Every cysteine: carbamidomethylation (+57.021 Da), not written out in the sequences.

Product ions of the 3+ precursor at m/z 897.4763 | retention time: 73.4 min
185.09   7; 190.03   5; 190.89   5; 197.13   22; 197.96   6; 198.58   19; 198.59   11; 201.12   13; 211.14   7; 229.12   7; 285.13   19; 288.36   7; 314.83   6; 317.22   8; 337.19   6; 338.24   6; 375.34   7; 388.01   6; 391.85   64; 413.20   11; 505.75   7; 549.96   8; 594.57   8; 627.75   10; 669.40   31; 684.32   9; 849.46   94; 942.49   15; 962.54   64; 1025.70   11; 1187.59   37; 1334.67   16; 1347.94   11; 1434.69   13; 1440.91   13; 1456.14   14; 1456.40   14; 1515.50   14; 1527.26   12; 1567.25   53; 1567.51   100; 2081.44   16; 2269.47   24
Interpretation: VVSHGALNAIPTPVFSSALSFYDGIK, 60%
Observed mass: 2689.407 Da
Marked peaks:
185.09   7 = none; 190.03   5 = none; 190.89   5 = none; 197.13   22 = none; 197.96   6 = none; 198.58   19 = none; 198.59   11 = none; 201.12   13 = none; 211.14   7 = none; 229.12   7 = none; 285.13   19 = none; 288.36   7 = none; 314.83   6 = none; 317.22   8 = y3; 337.19   6 = none; 338.24   6 = none; 375.34   7 = none; 388.01   6 = none; 391.85   64 = none; 413.20   11 = none; 505.75   7 = none; 549.96   8 = none; 594.57   8 = none; 627.75   10 = none; 669.40   31 = none; 684.32   9 = none; 849.46   94 = b9; 942.49   15 = y8; 962.54   64 = b10; 1025.70   11 = none; 1187.59   37 = y11; 1334.67   16 = y12; 1347.94   11 = none; 1434.69   13 = none; 1440.91   13 = none; 1456.14   14 = none; 1456.40   14 = none; 1515.50   14 = none; 1527.26   12 = none; 1567.25   53 = none; 1567.51   100 = none; 2081.44   16 = none; 2269.47   24 = none

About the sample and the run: The sample was taken from Schistosoma mansoni. Sample details: material: esophageal fragment; time: adult, 45 days after mouse infection. The digestion used trypsin.